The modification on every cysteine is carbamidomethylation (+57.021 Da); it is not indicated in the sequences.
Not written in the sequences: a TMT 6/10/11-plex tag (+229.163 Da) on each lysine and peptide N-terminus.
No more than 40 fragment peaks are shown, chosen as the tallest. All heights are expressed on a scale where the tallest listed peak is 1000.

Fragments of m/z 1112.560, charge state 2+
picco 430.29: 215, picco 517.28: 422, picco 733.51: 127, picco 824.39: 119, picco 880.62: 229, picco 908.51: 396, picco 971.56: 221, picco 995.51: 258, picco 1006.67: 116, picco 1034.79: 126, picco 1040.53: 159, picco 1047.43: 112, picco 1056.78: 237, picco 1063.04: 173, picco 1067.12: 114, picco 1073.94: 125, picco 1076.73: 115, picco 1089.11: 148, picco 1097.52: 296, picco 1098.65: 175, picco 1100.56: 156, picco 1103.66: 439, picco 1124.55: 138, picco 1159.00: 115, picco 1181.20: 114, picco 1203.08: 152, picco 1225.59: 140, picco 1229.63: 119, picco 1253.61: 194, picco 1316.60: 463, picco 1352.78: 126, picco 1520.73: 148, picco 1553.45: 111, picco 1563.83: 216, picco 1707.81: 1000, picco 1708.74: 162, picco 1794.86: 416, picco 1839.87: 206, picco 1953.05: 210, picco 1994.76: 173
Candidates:
1. SLSPFFSEEFYFEIPR - 99%
PTMs: only the fixed ones | Monoisotopic mass: 2223.1091 Da | Share of listed intensity explained: 67% | Measured neutral mass: 2223.105 Da
Assignments:
picco 430.29: 215 "b2", picco 517.28: 422 "b3", picco 733.51: 127 "a5", picco 824.39: 119 "y6", picco 880.62: 229 "a6", picco 908.51: 396 "b6", picco 971.56: 221 "y7", picco 995.51: 258 "b7", picco 1006.67: 116 "?", picco 1034.79: 126 "?", picco 1040.53: 159 "?", picco 1047.43: 112 "?", picco 1056.78: 237 "?", picco 1063.04: 173 "?", picco 1067.12: 114 "?", picco 1073.94: 125 "?", picco 1076.73: 115 "?", picco 1089.11: 148 "?", picco 1097.52: 296 "?", picco 1098.65: 175 "?", picco 1100.56: 156 "y8", picco 1103.66: 439 "p-H2O 2+", picco 1124.55: 138 "b8", picco 1159.00: 115 "?", picco 1181.20: 114 "?", picco 1203.08: 152 "?", picco 1225.59: 140 "a9", picco 1229.63: 119 "y9", picco 1253.61: 194 "b9", picco 1316.60: 463 "y10", picco 1352.78: 126 "?", picco 1520.73: 148 "?", picco 1553.45: 111 "?", picco 1563.83: 216 "b11", picco 1707.81: 1000 "y13", picco 1708.74: 162 "y13 isotope", picco 1794.86: 416 "y14", picco 1839.87: 206 "b13", picco 1953.05: 210 "b14", picco 1994.76: 173 "?"

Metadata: Species: Homo sapiens. The study used BioID2 proximity labeling in intact cells to find proteins that selectively interact with the GTP-bound (active) form of Gαi1. Biotinylated proteins from cells expressing BioID2-tagged Gαi1 constructs, including a constitutively active mutant, were compared by TMT 10-plex quantitative proteomics. All conditions are multiplexed in one pooled, fractionated sample. Protease used: trypsin. Acquisition details: instrument Orbitrap Fusion, fragmentation CID. MS2 resolution: low (0.5 m/z tolerance).